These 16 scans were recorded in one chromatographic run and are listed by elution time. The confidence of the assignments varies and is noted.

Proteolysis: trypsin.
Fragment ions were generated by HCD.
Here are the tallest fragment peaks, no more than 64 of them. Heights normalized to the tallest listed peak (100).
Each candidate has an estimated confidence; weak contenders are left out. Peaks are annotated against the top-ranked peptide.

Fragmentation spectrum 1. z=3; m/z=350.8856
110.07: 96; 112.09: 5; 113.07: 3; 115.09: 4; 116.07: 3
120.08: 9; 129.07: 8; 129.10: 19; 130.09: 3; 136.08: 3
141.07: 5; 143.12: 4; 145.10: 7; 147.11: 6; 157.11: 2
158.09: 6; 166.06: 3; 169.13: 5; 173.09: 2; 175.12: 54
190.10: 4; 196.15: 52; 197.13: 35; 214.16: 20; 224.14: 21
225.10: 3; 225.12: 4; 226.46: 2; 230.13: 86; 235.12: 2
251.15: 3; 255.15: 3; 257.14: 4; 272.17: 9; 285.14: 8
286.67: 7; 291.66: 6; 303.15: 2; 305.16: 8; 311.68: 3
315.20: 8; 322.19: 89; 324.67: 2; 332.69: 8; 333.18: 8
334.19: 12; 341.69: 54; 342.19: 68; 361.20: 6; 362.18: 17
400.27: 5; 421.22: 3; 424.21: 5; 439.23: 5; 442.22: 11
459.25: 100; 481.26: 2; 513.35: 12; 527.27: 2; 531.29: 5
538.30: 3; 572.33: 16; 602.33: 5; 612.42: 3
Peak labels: 175.12 (y1) | 272.17 (y2) | 400.27 (y3) | 513.35 (y4) | 612.42 (y5) | 225.10 (b2) | 439.23 (b4) | 538.30 (b5) | 157.11 (y1-H2O) | 158.09 (y1-NH3) | 255.15 (y2-NH3) | 421.22 (b4-H2O) | 110.07 (immonium H) | 112.09 (immonium R-NH3)
Candidate: HSTIVLKPR - 98%
Theoretical neutral mass: 1049.6346 Da

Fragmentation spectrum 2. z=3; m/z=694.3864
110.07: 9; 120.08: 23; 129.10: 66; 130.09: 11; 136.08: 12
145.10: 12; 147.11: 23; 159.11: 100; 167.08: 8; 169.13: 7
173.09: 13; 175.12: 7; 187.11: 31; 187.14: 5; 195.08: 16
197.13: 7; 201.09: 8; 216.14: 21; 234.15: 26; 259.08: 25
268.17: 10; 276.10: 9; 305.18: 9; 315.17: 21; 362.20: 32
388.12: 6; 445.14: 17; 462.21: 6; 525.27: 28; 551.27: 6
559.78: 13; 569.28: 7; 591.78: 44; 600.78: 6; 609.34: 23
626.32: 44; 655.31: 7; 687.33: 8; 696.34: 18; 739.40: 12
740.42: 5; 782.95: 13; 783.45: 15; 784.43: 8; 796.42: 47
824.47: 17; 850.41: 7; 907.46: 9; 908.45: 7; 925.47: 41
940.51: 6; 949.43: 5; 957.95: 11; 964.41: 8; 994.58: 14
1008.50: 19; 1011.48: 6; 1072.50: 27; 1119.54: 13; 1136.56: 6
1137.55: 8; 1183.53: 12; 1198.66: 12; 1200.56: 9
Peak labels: 147.11 (y1) | 609.34 (y5) | 824.47 (y7) | 994.58 (y9) | 1198.66 (y11) | 782.95 (y15^2+) | 201.09 (b2) | 784.43 (b8) | 940.51 (b10) | 129.10 (y1-H2O) | 130.09 (y1-NH3) | 173.09 (a2) | 110.07 (immonium H) | 120.08 (immonium F) | 783.45 (y15^2+ isotope)
Candidate: EATSKPVAVGFGISKPEHVK - 90%
Theoretical neutral mass: 2080.1317 Da
Apparently also in the isolation window: SVQM(+15.99)EGLTYGASK, charge 2, m/z 693.83; its peaks: 187.11 (b2) | 234.15 (y2) | 305.18 (y3) | 315.17 (b3) | 362.20 (y4) | 462.21 (b4) | 525.27 (y5) | 626.32 (y6) | 739.40 (y7) | 796.42 (y8) | 925.47 (y9) | 1072.50 (y10) | 1200.56 (y11)

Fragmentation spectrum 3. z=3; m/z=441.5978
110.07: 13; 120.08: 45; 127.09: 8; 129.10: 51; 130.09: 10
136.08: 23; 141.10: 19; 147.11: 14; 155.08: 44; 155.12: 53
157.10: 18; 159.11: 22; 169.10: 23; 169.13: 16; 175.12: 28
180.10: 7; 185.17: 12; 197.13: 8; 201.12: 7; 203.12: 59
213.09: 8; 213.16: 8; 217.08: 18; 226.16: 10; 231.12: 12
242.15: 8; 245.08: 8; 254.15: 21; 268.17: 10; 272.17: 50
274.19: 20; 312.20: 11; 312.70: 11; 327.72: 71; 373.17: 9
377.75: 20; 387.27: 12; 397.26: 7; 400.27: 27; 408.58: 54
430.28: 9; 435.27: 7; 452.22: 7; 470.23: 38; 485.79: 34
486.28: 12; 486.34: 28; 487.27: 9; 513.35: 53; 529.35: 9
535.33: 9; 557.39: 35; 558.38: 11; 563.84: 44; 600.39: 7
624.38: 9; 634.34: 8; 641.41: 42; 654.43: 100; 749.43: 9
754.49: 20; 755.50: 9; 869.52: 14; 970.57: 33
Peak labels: 175.12 (y1) | 272.17 (y2) | 400.27 (y3) | 513.35 (y4) | 641.41 (y5) | 754.49 (y6) | 377.75 (y6^2+) | 869.52 (y7) | 435.27 (y7^2+) | 970.57 (y8) | 485.79 (y8^2+) | 535.33 (y9^2+) | 563.84 (y10^2+) | 408.58 (y11^3+) | 197.13 (b2) | 254.15 (b3) | 624.38 (y5-NH3) | 312.70 (y5-NH3^2+) | 169.13 (a2) | 226.16 (a3) | 373.17 (GVTD internal) | 470.23 (PGVTD internal)
Candidate: VPGVTDIQLKPR - 99%
Theoretical neutral mass: 1321.7718 Da

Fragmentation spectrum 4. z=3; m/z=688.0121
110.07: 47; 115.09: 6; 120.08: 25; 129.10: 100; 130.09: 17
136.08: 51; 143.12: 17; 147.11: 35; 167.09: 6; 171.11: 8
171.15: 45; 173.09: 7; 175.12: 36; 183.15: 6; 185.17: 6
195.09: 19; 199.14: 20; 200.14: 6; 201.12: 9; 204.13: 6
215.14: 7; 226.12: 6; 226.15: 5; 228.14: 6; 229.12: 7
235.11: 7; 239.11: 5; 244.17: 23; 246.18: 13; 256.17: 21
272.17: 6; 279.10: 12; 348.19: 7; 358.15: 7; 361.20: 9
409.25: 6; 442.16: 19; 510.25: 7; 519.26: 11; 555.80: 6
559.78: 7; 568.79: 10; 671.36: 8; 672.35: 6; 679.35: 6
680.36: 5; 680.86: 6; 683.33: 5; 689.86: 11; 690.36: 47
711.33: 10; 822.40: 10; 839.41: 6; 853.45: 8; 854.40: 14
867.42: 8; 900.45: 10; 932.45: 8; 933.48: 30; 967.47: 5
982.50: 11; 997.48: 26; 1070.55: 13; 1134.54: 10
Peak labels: 175.12 (y1) | 997.48 (y9) | 1134.54 (y10) | 854.40 (y17^2+) | 932.45 (y19^2+) | 199.14 (b2) | 256.17 (b3) | 933.48 (y9-CH4SO) | 1070.55 (y10-CH4SO) | 822.40 (y17-CH4SO^2+) | 900.45 (y19-CH4SO^2+) | 171.15 (a2) | 110.07 (immonium H) | 136.08 (immonium Y)
Candidate: VVGVGGTAGMVHPSTGYM(+15.99)VAR - 90%
Theoretical neutral mass: 2061.0136 Da

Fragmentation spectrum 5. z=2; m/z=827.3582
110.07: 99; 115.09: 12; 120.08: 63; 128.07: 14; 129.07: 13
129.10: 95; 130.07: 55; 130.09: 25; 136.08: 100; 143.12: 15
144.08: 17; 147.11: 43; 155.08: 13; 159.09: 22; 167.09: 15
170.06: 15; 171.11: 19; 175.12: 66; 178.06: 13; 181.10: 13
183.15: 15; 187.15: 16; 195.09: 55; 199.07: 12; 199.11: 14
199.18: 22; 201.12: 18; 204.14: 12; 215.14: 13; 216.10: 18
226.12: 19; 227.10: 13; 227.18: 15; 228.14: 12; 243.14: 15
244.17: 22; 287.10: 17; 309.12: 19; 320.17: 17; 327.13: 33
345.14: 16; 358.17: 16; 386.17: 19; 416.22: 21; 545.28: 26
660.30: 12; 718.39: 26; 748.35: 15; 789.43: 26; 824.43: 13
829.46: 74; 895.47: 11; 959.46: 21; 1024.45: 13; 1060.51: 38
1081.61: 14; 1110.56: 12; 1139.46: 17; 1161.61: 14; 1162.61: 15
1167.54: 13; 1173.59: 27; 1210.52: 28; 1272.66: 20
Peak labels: 147.11 (y1) | 1024.45 (y8) | 1139.46 (y9) | 1210.52 (y10) | 345.14 (b3) | 129.10 (y1-H2O) | 130.09 (y1-NH3) | 199.07 (b2-H2O) | 327.13 (b3-H2O) | 120.08 (immonium F)
Candidate: ESQVADFEDLEEDK - 90%
Theoretical neutral mass: 1652.7053 Da

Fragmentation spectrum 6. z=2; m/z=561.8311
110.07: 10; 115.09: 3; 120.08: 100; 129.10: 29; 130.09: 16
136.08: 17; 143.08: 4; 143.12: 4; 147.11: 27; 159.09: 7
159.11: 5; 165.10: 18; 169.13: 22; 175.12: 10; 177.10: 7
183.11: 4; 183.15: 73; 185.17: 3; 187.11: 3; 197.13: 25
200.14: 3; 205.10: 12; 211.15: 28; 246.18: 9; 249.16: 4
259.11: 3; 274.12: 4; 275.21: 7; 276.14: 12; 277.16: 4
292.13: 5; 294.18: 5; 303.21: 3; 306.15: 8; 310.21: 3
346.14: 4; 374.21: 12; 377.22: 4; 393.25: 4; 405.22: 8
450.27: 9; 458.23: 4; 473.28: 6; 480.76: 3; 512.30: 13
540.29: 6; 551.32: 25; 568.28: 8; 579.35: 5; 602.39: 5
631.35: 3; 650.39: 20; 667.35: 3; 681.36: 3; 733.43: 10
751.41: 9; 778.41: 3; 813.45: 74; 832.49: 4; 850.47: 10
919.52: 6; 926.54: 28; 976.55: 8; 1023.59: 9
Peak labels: 147.11 (y1) | 246.18 (y2) | 393.25 (y3) | 450.27 (y4) | 551.32 (y5) | 650.39 (y6) | 813.45 (y7) | 926.54 (y8) | 1023.59 (y9) | 512.30 (y9^2+) | 197.13 (b2) | 310.21 (b3) | 473.28 (b4) | 976.55 (b9) | 129.10 (y1-H2O) | 130.09 (y1-NH3) | 169.13 (a2) | 177.10 (GF-CO internal) | 183.15 (PI-CO internal) | 205.10 (GF internal) | 211.15 (PI internal) | 249.16 (IY-CO internal) | 277.16 (IY internal) | 306.15 (TGF internal) | 374.21 (PIY internal) | 405.22 (VTGF internal) | 631.35 (PIYVTG internal) | 120.08 (immonium F) | 136.08 (immonium Y)
Candidate: VPIYVTGFVK - 99%
Theoretical neutral mass: 1121.6485 Da

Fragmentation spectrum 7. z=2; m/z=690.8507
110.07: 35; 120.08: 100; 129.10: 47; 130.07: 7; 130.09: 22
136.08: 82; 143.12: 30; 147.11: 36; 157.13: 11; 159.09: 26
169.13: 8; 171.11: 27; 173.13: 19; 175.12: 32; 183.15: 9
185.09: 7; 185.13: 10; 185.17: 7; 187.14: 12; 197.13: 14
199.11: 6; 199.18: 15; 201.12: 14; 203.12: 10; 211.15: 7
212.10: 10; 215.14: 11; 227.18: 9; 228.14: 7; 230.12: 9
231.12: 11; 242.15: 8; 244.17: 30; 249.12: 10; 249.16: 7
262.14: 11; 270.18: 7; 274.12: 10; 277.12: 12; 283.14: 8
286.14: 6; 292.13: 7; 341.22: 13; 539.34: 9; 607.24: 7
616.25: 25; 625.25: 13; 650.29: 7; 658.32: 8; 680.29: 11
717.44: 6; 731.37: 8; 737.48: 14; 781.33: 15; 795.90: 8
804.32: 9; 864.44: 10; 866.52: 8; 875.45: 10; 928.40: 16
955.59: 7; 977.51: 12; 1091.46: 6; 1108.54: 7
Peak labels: 147.11 (y1) | 244.17 (y2) | 875.45 (y7) | 230.12 (b2) | 129.10 (y1-H2O) | 130.09 (y1-NH3) | 212.10 (b2-H2O) | 136.08 (immonium Y) | 159.09 (immonium W)
Candidate: QTLYWSATWPK - 90%
Theoretical neutral mass: 1379.6874 Da
Apparently also in the isolation window: GSFYFMEMNTR, charge 2, m/z 691.80; its peaks: 175.12 (y1) | 292.13 (b3) | 650.29 (y5) | 781.33 (y6) | 928.40 (y7)

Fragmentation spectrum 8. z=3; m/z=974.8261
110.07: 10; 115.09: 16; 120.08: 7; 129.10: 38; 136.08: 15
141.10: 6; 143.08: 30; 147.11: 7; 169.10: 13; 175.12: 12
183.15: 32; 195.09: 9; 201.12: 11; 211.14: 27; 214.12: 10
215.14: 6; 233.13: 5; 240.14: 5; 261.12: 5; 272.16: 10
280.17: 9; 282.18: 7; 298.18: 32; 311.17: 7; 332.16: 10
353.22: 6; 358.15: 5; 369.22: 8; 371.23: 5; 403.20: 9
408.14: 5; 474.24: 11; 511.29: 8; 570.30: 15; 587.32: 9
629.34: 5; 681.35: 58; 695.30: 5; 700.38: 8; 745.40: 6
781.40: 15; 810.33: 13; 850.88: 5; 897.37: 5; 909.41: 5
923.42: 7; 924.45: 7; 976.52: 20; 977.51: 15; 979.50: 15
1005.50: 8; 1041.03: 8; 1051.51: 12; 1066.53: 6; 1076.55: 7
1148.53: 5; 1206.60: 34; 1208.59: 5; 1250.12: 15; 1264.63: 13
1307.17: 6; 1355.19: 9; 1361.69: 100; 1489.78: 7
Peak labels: 175.12 (y1) | 979.50 (y10) | 1066.53 (y11) | 1264.63 (y13) | 1361.69 (y14) | 681.35 (y14^2+) | 1489.78 (y15) | 745.40 (y15^2+) | 1005.50 (y19^2+) | 1041.03 (y20^2+) | 1206.60 (y23^2+) | 1250.12 (y24^2+) | 1355.19 (y26^2+) | 143.08 (b2) | 214.12 (b3) | 311.17 (b4) | 511.29 (b6) | 1076.55 (b11) | 781.40 (b15^2+) | 115.09 (a2) | 141.10 (AP-CO internal) | 169.10 (AP internal) | 183.15 (PL-CO internal) | 201.12 (LS internal) | 211.14 (PL internal) | 233.13 (PY-CO internal) | 240.14 (AAP internal) | 261.12 (PY internal) | 280.17 (PLS-H2O internal) | 282.18 (APL internal) | 298.18 (PLS internal) | 332.16 (PYA internal) | 353.22 (AAPL internal) | 369.22 (APLS internal) | 403.20 (PYAA internal) | 408.14 (YED internal) | 629.34 (PLSPYA internal) | 136.08 (immonium Y)
Candidate: AAAPLSPYAAYEDLKPPTSPAPNPPSGSR - 99%
Theoretical neutral mass: 2921.4559 Da

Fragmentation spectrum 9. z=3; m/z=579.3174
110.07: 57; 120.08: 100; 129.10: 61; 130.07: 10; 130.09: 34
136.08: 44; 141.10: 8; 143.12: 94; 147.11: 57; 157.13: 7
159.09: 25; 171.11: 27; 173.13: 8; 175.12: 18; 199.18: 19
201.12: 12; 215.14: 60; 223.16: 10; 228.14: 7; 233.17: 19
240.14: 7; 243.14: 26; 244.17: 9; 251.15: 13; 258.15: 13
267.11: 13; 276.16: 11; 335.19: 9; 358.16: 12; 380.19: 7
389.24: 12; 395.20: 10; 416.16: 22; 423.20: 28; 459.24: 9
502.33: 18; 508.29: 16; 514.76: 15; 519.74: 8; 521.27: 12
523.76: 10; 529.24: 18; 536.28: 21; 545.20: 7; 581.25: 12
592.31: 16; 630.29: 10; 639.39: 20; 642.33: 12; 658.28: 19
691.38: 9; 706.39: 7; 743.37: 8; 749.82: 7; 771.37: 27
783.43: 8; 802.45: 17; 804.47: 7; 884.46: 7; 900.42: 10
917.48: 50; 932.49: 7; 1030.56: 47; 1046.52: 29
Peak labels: 147.11 (y1) | 335.19 (y3) | 521.27 (y4) | 592.31 (y5) | 691.38 (y6) | 1030.56 (y9) | 783.43 (y14^2+) | 171.11 (b2) | 228.14 (b3) | 706.39 (b7) | 932.49 (b9) | 129.10 (y1-H2O) | 130.09 (y1-NH3) | 143.12 (a2) | 380.19 (EHI internal) | 423.20 (GVEH internal) | 110.07 (immonium H)
Candidate: AVGVEHIPELVAWSTK - 99%
Theoretical neutral mass: 1734.9305 Da

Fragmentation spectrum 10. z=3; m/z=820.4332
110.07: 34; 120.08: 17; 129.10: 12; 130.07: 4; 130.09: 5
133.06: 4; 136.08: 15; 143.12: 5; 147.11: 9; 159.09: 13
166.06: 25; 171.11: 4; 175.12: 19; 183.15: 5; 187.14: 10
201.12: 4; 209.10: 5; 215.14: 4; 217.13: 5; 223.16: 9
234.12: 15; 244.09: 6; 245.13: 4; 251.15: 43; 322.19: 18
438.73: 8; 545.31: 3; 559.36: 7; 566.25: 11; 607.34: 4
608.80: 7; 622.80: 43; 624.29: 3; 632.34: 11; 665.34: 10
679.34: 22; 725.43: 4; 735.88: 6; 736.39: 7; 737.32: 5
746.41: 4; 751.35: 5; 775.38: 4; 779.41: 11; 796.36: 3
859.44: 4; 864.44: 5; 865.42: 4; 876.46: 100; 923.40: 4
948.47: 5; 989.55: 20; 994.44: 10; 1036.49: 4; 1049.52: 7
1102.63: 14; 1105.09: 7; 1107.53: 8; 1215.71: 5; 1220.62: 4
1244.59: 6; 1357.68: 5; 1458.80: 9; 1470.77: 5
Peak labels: 175.12 (y1) | 545.31 (y5) | 632.34 (y6) | 779.41 (y7) | 876.46 (y8) | 438.73 (y8^2+) | 989.55 (y9) | 1102.63 (y10) | 1215.71 (y11) | 1458.80 (y14) | 1105.09 (y20^2+) | 251.15 (b2) | 322.19 (b3) | 607.34 (b5) | 864.44 (b7) | 1244.59 (b11) | 622.80 (b11^2+) | 1357.68 (b12) | 679.34 (b12^2+) | 1470.77 (b13) | 735.88 (b13^2+) | 859.44 (y8-NH3) | 223.16 (a2) | 143.12 (AV-CO internal) | 171.11 (AV internal) | 209.10 (HA internal) | 217.13 (PF-CO internal) | 244.09 (GGE internal) | 245.13 (PF internal) | 110.07 (immonium H) | 120.08 (immonium F) | 159.09 (immonium W) | 736.39 (b13^2+ isotope)
Candidate: IHAWVQEHGGEIIIPFSAAVER - 99%
Theoretical neutral mass: 2458.2757 Da

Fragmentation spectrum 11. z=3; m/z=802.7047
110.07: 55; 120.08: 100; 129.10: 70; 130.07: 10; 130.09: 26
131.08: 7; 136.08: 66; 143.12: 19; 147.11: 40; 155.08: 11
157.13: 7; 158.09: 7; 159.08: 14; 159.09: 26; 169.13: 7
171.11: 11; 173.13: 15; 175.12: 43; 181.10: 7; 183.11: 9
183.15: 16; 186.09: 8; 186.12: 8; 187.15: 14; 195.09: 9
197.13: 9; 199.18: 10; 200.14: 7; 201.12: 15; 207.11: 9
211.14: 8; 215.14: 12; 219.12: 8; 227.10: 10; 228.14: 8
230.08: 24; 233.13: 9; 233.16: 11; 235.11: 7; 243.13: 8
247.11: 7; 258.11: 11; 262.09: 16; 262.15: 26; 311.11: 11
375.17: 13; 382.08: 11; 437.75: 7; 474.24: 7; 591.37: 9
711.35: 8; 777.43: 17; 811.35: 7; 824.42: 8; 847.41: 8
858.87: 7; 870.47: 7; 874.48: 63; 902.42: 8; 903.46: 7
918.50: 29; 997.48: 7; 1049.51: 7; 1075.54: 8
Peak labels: 175.12 (y1) | 262.15 (y2) | 711.35 (y6) | 824.42 (y7) | 1075.54 (y10) | 159.08 (b2) | 158.09 (y1-NH3) | 902.42 (y16-NH3^2+) | 131.08 (a2) | 110.07 (immonium H) | 136.08 (immonium Y)
Candidate: SAGQLEQEIEDMGGHLNAYTSR - 90%
Theoretical neutral mass: 2405.0918 Da

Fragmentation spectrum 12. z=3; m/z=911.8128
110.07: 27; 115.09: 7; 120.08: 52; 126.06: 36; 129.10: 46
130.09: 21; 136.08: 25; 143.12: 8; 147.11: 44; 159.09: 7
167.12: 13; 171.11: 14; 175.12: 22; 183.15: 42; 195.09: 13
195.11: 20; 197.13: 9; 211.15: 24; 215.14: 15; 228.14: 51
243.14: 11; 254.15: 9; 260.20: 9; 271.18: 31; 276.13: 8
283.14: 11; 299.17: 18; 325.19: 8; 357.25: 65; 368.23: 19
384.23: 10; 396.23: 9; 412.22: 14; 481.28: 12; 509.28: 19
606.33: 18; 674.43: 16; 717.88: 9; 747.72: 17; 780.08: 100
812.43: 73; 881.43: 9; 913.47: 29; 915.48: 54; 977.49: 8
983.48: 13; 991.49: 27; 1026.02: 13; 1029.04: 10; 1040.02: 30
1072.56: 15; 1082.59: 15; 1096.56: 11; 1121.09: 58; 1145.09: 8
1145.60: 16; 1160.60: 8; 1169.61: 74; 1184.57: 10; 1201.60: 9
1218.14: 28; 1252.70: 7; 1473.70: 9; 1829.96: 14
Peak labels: 147.11 (y1) | 260.20 (y2) | 357.25 (y3) | 674.43 (y6) | 1829.96 (y17) | 915.48 (y17^2+) | 1029.04 (y20^2+) | 1072.56 (y21^2+) | 1121.09 (y22^2+) | 1169.61 (y23^2+) | 1218.14 (y24^2+) | 171.11 (b2) | 228.14 (b3) | 299.17 (b4) | 129.10 (y1-H2O) | 130.09 (y1-NH3) | 1160.60 (y23-H2O^2+) | 143.12 (a2) | 271.18 (a4) | 283.14 (GGAP internal) | 325.19 (GGLP internal) | 412.22 (PSGGL internal) | 509.28 (PPSGGL internal) | 120.08 (immonium F)
Candidate: IGGAPPPSGGLPGTLNSDEARDFGLPLK - 90%
Theoretical neutral mass: 2732.4133 Da

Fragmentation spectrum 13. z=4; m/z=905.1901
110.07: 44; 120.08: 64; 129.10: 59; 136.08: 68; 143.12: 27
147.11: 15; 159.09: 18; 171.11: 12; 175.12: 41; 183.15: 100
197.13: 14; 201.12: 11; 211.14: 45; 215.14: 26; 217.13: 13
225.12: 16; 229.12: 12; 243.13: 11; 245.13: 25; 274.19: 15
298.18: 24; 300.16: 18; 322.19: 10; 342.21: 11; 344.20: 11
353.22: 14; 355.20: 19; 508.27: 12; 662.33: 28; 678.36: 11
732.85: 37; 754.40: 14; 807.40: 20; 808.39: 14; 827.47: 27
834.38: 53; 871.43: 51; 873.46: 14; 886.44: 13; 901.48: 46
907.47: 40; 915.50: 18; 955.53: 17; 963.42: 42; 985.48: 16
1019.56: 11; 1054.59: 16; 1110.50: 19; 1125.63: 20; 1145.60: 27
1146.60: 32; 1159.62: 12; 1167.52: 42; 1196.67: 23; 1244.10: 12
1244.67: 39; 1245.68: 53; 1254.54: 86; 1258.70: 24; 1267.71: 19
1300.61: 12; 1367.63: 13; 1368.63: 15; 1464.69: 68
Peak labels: 175.12 (y1) | 871.43 (y7) | 985.48 (y8) | 322.19 (b3) | 678.36 (b7) | 807.40 (b8) | 1019.56 (b10) | 1244.10 (b23-H2O^2+) | 110.07 (immonium H) | 120.08 (immonium F) | 136.08 (immonium Y)
Candidate: ALHDAGIEVILDVVYNHTNEADDKNPYTTSFR - 60%

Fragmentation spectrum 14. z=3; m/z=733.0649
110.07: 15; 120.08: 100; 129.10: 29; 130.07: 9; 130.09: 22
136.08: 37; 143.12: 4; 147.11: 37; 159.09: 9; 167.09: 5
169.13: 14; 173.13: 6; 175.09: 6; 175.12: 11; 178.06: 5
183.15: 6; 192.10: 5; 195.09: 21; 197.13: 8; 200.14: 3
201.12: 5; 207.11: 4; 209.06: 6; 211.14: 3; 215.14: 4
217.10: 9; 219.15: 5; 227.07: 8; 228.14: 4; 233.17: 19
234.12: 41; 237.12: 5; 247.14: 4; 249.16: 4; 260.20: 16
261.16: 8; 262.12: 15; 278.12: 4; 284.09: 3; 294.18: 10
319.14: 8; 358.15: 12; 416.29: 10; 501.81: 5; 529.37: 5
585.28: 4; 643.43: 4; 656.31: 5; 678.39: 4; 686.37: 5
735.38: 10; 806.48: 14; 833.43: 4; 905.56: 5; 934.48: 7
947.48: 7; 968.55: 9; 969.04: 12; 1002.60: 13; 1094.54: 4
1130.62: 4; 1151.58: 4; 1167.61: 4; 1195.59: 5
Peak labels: 147.11 (y1) | 260.20 (y2) | 416.29 (y4) | 529.37 (y5) | 643.43 (y6) | 806.48 (y7) | 905.56 (y8) | 1002.60 (y9) | 501.81 (y9^2+) | 968.55 (y17^2+) | 262.12 (b2) | 319.14 (b3) | 947.48 (b8) | 1094.54 (b9) | 1195.59 (b10) | 129.10 (y1-H2O) | 130.09 (y1-NH3) | 234.12 (a2) | 1167.61 (a10) | 169.13 (PV-CO internal) | 197.13 (PV internal) | 200.14 (NI-CO internal) | 228.14 (NI internal) | 233.17 (LF-CO internal) | 261.16 (LF internal) | 278.12 (YN internal) | 120.08 (immonium F) | 136.08 (immonium Y) | 969.04 (y17^2+ isotope)
Candidate: NFGLFRPDFTPVYNIGVLK - 99%
Theoretical neutral mass: 2196.1732 Da

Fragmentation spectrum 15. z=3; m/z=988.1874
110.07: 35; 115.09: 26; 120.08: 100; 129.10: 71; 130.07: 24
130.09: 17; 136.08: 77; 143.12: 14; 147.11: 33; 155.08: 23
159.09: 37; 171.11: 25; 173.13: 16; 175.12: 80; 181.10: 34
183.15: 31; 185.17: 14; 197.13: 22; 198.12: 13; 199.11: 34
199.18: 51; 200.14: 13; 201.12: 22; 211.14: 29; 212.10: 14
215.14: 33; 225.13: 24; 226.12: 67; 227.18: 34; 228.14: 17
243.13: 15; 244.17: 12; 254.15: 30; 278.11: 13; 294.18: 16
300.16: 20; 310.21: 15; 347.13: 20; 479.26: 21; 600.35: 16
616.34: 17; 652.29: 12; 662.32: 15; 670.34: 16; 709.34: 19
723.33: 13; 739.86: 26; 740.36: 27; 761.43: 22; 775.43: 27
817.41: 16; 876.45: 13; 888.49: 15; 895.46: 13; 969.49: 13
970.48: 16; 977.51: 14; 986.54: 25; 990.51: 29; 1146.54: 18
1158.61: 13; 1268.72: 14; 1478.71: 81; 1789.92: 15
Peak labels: 147.11 (y1) | 670.34 (y5) | 817.41 (y6) | 1478.71 (y12) | 739.86 (y12^2+) | 1789.92 (y15) | 895.46 (y15^2+) | 227.18 (b2) | 888.49 (b8) | 129.10 (y1-H2O) | 130.09 (y1-NH3) | 199.18 (a2) | 300.16 (PTT internal) | 662.32 (PTTNTF internal) | 110.07 (immonium H) | 120.08 (immonium F) | 159.09 (immonium W) | 740.36 (y12^2+ isotope)
Candidate: ILFDTANLLTAPTIPTTNTFFHEAWK - 90%
Theoretical neutral mass: 2961.5276 Da

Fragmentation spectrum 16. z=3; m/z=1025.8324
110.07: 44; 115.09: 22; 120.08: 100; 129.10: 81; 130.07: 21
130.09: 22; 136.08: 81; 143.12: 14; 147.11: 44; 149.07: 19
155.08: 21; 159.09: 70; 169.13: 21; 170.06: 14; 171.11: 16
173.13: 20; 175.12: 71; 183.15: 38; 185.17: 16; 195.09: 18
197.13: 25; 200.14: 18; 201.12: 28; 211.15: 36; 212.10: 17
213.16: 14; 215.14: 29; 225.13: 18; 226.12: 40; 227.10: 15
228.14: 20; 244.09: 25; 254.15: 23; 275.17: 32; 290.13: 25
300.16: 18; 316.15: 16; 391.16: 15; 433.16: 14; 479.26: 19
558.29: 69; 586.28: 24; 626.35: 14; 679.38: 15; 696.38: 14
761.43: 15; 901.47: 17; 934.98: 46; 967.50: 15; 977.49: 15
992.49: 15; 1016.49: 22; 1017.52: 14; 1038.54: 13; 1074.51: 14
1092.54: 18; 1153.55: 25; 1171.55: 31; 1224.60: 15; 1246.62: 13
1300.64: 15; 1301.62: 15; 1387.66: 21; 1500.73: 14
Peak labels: 147.11 (y1) | 275.17 (y3) | 558.29 (y6) | 901.47 (y9) | 1016.49 (y10) | 1153.55 (y11) | 1387.66 (y13) | 1500.73 (y14) | 934.98 (y18^2+) | 992.49 (y19^2+) | 433.16 (b3) | 129.10 (y1-H2O) | 130.09 (y1-NH3) | 200.14 (y2-H2O) | 201.12 (y2-NH3) | 1074.51 (b9-H2O) | 290.13 (a2) | 244.09 (ADG internal) | 316.15 (SLD internal) | 110.07 (immonium H) | 120.08 (immonium F) | 159.09 (immonium W)
Candidate: WMDQFALSLDPVTALSFHDETLPADGAK - 90%
Theoretical neutral mass: 3074.4695 Da